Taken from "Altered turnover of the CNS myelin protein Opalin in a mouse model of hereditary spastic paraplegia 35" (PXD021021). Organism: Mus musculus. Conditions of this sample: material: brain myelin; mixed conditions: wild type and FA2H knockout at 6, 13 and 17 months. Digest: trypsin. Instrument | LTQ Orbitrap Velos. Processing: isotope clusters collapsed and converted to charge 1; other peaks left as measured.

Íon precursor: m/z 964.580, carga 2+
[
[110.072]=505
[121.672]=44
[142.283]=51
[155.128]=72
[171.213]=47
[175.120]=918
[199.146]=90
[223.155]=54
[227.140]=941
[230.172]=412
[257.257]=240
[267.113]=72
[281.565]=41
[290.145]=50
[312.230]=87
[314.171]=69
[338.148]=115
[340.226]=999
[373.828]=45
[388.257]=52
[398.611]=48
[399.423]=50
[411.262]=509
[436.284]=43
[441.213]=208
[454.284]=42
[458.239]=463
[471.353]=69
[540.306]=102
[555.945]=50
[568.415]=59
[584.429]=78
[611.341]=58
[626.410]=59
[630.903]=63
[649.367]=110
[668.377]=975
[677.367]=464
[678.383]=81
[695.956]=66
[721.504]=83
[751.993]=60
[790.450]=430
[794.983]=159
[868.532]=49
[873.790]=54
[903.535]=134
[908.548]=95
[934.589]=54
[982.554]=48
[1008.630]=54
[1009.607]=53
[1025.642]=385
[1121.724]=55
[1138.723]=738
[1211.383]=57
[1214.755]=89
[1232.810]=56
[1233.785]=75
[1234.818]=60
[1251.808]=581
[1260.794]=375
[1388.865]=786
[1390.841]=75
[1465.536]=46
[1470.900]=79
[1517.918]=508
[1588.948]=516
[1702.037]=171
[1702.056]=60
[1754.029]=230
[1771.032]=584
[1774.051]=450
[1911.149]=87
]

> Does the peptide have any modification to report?
Yes: acetylation on the N-terminus and a TMT 6/10/11-plex tag on K9.

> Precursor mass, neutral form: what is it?
With 1.00728 as the proton mass, (m/z − 1.00728) × 2 = 1927.145 Da.

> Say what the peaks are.
110.072 → imm H
175.120 → y1+
199.146 → a2+
227.140 → b2+
230.172 → intact tag
290.145 → y2+
312.230 → a3+
314.171 → internal LAE
338.148 → internal AEH
340.226 → b3+
411.262 → b4+
441.213 → y4-NH3+
458.239 → y4+
471.353 → internal LK[TMT6plex]
540.306 → b5+
626.410 → y9++
630.903 → b9++
649.367 → a6+
668.377 → y6+
677.367 → b6+
790.450 → b7+
794.983 → y12++
868.532 → b14-H2O++
903.535 → b8+
1025.642 → y7+
1138.723 → y8+
1233.785 → y9-H2O+
1251.808 → y9+
1260.794 → b9+
1388.865 → y10+
1517.918 → y11+
1588.948 → y12+
1702.037 → y13+

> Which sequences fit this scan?
[Acetyl]-ALLAEHLLK[TMT6plex]PLPADR
Certainty: 0.99
Lower-ranked matches: nothing close

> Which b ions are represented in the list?
b2, b3, b4, b5, b6, b7, b8 and b9.

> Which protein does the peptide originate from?
Glycolipid transfer protein (Gltp, Q9JL62), residues 2 to 16.

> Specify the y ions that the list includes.
y1, y2, y4, y6, y7, y8, y9, y10, y11, y12 and y13.